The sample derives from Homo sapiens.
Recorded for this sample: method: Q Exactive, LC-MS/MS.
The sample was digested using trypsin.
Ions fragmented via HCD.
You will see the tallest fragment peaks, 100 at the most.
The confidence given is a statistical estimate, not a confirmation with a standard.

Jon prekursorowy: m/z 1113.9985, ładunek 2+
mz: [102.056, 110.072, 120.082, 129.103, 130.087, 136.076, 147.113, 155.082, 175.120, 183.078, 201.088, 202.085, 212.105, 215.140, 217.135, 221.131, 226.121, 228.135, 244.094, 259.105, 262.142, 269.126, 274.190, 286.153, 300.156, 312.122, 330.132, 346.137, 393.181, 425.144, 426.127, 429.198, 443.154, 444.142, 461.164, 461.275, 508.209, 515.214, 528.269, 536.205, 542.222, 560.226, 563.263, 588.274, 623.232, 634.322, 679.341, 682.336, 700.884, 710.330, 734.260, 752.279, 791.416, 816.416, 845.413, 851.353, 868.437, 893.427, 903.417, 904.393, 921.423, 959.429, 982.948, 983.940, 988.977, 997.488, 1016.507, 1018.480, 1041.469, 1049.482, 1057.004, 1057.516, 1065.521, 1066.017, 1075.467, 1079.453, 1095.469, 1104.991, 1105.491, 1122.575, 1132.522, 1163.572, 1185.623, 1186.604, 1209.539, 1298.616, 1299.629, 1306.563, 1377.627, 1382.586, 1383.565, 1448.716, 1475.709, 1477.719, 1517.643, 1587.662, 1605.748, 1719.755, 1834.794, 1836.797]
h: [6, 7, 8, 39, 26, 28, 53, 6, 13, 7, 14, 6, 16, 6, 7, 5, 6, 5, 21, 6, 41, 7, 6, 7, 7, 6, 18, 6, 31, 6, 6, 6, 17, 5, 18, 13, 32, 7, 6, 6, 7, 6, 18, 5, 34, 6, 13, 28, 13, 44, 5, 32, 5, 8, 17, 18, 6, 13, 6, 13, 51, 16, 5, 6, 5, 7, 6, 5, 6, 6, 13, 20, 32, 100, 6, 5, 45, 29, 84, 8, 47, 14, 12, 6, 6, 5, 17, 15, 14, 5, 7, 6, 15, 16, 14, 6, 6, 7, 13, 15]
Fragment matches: {"147.113": "y1+", "262.142": "y2+", "393.181": "y3+", "508.209": "y4+", "623.232": "y5+", "752.279": "y6+", "851.353": "y7+", "1095.469": "y9+", "1306.563": "y11+", "1517.643": "y13+", "1049.482": "y17++", "286.153": "b2+", "563.263": "b4+", "710.330": "b5+", "921.423": "b7+", "1018.480": "b8+", "1132.522": "b9+", "1475.709": "b12+", "1719.755": "b14+", "1834.794": "b15+", "129.103": "y1-H2O+", "130.087": "y1-NH3+", "734.260": "y6-H2O+", "269.126": "b2-NH3+", "903.417": "b7-H2O+", "904.393": "b7-NH3+", "102.056": "a1+", "682.336": "a5+", "893.427": "a7+", "1104.991": "p-H2O++", "1105.491": "p-NH3++", "212.105": "int. PN", "120.082": "immonium F", "136.076": "immonium Y"}
Putative peptide: ERYNFPNPNPFVEDDMDK (99%)
Elemental formula: C98H139N25O33S | Monoisotopic mass: 2225.9688 Da | Error: +6.1 ppm | Share of listed intensity explained: 54% | Backbone bonds with an ion: 14 of 17 | Protein: Eukaryotic translation initiation factor 3 subunit D (EIF3D, O15371) | Position in protein: 333-350 | Taxon: Homo sapiens | Observed mass: 2225.982 Da | Stretches of unproven order: Y3-N4, P6-N7, P10-F11